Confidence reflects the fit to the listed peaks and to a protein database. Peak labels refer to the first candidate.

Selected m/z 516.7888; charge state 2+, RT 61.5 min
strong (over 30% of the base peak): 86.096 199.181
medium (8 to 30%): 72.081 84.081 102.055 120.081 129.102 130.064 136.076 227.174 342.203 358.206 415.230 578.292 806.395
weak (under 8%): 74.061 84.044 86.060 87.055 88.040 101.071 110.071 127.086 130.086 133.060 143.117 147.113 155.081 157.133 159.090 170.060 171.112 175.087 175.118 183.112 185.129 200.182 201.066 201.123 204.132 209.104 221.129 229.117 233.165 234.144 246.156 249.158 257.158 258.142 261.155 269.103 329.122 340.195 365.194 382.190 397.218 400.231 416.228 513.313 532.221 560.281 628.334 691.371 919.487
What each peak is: 84.08 Imm-K-NH3, 86.10 Imm-L/I, 88.04 Imm-D, 127.09 int(GP-CO), 129.10 y1-H2O, 130.09 y1-NH3, 136.08 Imm-Y, 147.11 y1, 155.08 int(GP), 199.18 a2, 200.18 a2+i, 201.12 int(LD-CO), 204.13 y2, 227.17 b2, 229.12 int(LD), 261.16 y3, 340.20 y4-H2O, 342.20 b3, 358.21 y4, 415.23 y5, 578.29 y6, 691.37 y7, 806.40 y8, 919.49 y9
Suggested sequence: ILDLYGPGGK (99%)
Chemical formula: C48H77N11O14
Calculated monoisotopic mass: 1031.5651 Da
Intensity explained: 69%
Bonds covered: 9 of 9
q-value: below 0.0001
Source protein: Protein TBF1 (TBF1, Q02457)
Position in protein: 434-443
Organism: Saccharomyces cerevisiae
Residues the ladder does not order: none

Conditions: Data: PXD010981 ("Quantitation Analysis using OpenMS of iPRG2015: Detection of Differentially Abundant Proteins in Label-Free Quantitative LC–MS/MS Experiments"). The sample comes from Saccharomyces cerevisiae. Sample conditions: strain: S288c (ATCC 204508); material: tryptic digest of whole cells with spiked-in protein digests; spike-in mixture: sample 1. Protease: trypsin. The measurements used Q Exactive as the mass spectrometer and HCD for fragmentation.